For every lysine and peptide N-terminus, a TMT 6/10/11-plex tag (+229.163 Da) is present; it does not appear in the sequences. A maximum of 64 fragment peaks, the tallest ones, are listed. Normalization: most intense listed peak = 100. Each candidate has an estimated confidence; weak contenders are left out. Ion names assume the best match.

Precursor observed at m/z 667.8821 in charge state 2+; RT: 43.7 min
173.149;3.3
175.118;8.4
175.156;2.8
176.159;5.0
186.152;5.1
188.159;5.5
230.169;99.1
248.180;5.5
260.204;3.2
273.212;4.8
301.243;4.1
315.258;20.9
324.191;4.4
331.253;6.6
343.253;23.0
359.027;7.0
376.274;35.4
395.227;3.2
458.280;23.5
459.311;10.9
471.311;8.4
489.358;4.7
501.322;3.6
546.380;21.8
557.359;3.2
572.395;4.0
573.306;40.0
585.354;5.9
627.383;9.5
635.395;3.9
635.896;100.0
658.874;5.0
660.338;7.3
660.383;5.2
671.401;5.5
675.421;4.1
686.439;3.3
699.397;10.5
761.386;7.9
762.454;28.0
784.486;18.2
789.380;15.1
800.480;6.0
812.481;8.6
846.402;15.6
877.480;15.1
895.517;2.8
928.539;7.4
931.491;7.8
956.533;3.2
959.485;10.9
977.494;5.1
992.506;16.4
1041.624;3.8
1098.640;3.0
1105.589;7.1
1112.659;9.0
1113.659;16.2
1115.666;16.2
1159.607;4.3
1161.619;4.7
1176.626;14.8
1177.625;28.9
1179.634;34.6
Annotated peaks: y1 +K = 376.274, y2 +L = 489.358, y3 +G = 546.380, y4 +E = 675.421, y5 +S = 762.454, y6 +D = 877.480, y7 +D = 992.506, b1 +I = 343.253, b2 +D = 458.280, b3 +D = 573.306, b4 +S = 660.338, b5 +E = 789.380, b6 +G = 846.402, b7 +L = 959.485, a1 = 315.258, a5 = 761.386, a7 = 931.491, precursor-H2O²⁺ = 658.874, tag ion = 230.169
Putative IDs:
- IDDSEGLK - 99%
Modified residues: only the fixed ones; Molecular formula: C52[13C]8H101N11[15N]2O20; Precursor mass error: +0.1 ppm; Matched intensity: 48%; Cleavages seen: 7 of 7; Protein's organism: Drosophila melanogaster; Observed mass: 1333.750 Da; Residues the ladder does not order: none

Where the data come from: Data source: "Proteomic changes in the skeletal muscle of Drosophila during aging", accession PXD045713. Organism: Drosophila melanogaster. Sample conditions: run type: fraction series; strain: w1118; material: thorax (skeletal muscle), male; mixed conditions: age 1 week and 8 weeks; fraction: 4. Proteins were subjected to digestion with trypsin. Instrument used: Orbitrap Fusion. Fragmentation used: HCD.